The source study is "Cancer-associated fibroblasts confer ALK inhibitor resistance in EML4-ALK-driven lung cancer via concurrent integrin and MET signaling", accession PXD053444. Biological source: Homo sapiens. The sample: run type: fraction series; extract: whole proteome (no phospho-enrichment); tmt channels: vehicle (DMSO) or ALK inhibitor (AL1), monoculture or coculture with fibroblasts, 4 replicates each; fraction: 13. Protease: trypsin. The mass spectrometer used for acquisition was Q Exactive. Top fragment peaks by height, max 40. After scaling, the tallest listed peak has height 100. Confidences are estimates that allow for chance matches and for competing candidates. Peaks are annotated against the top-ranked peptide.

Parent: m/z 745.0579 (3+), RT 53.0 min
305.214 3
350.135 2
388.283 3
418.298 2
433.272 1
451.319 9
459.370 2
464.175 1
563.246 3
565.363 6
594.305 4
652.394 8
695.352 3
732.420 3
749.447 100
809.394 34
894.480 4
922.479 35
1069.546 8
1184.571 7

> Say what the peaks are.
y1 at 451.319; y2 at 565.363; y3 at 652.394; y4 at 749.447; b3 at 594.305; b4 at 695.352; b5 at 809.394; b6 at 922.479; b7 at 1069.546; b8 at 1184.571; y4-NH3 at 732.420; a6 at 894.480; FDS internal at 350.135; FDSN internal at 464.175; intact tag at 305.214

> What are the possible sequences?
(+304.21)-SSDTNIFDSNVPSNK(+304.21), 0.99

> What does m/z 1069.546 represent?
The peak at m/z 1069.546 belongs to b7, i.e. the first 7 residues (SSDTNIF), charge 1+.